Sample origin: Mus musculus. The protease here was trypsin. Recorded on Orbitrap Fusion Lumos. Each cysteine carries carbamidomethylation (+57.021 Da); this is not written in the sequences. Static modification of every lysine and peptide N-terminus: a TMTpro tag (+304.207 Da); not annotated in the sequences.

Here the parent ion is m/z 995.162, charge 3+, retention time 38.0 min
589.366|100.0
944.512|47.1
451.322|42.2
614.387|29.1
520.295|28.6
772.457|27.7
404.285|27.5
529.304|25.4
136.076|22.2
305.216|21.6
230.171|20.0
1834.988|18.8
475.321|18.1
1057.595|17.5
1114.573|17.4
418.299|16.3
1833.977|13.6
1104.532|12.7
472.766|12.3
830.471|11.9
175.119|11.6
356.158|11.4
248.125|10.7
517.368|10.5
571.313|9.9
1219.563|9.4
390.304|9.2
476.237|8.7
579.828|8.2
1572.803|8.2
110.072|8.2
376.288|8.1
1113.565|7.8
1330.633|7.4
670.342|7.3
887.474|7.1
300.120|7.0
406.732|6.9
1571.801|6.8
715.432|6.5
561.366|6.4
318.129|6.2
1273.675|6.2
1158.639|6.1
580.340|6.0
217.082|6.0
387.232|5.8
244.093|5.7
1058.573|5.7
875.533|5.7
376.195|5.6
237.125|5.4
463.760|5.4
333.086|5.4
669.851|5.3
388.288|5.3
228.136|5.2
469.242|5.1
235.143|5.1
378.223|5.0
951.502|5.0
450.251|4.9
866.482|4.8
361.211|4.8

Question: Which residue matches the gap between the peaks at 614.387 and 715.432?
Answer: Difference 101.045, in line with threonine (T) (residue mass 101.048).

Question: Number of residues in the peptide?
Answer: The peptide is 22 residues long.

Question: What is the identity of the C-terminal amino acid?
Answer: K (lysine).

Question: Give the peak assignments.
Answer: b3 589.366, b7 944.512, y1 451.322, y2 614.387, y4 772.457, b1 404.285, imm Y 136.076, whole tag 305.216, b2 475.321, b8 1057.595, y7 1104.532, b6 830.471, internal NPSG 356.158, y8 1219.563, a1 376.288, y5 887.474, internal TDT-H2O 300.120, y3 715.432, a3 561.366, internal TDT 318.129, b10 1273.675, b9 1158.639, internal TD 217.082, internal QD 244.093, internal DCG 333.086, internal NL 228.136, internal PSGNL 469.242, y4-NH3^2 378.223

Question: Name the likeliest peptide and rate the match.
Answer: VANPSGNLTDTYVQDCGDGTYK 0.98

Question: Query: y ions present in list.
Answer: y1, y2, y3, y4, y5, y7 and y8.

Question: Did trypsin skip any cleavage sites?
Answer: No site was missed.

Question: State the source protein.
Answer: Filamin-A (Flna, Q8BTM8), residues 1297 to 1318.

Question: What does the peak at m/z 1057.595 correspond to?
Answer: m/z 1057.595 is labelled b8, which refers to the first 8 residues (VANPSGNL), charge 1+.